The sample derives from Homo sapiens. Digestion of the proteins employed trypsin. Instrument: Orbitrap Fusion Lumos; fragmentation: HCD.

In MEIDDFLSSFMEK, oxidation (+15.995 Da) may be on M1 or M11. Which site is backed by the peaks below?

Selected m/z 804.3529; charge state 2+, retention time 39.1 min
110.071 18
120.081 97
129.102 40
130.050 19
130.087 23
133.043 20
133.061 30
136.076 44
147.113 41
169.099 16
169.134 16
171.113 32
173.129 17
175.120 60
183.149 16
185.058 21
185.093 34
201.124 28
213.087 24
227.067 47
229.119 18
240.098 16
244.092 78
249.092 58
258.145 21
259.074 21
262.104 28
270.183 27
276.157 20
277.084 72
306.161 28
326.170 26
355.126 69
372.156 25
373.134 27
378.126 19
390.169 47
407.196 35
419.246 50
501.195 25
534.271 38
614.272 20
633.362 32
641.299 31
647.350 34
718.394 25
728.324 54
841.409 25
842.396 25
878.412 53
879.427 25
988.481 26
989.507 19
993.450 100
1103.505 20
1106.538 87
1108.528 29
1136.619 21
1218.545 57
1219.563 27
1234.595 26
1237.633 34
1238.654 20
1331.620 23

Placement on M1 fits b2+ at 277.084, y6+ at 728.324 and y10+ at 1218.545; placement on M11 does not. The residue carrying it is M1: M[Oxidation]EIDDFLSSFMEK.

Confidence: near certain
Ions assigned: 120.081: F immonium; 129.102: y1-H2O+; 130.087: y1-NH3+; 147.113: y1+; 213.087: b2-CH4SO+; 249.092: a2+; 258.145: y2-H2O+; 259.074: b2-H2O+; 276.157: y2+; 277.084: b2+; 326.170: b3-CH4SO+; 372.156: b3-H2O+; 390.169: b3+; 407.196: y3+; 641.299: y5+; 728.324: y6+; 841.409: y7+; 988.481: y8+; 1103.505: y9+; 1218.545: y10+; 1331.620: y11+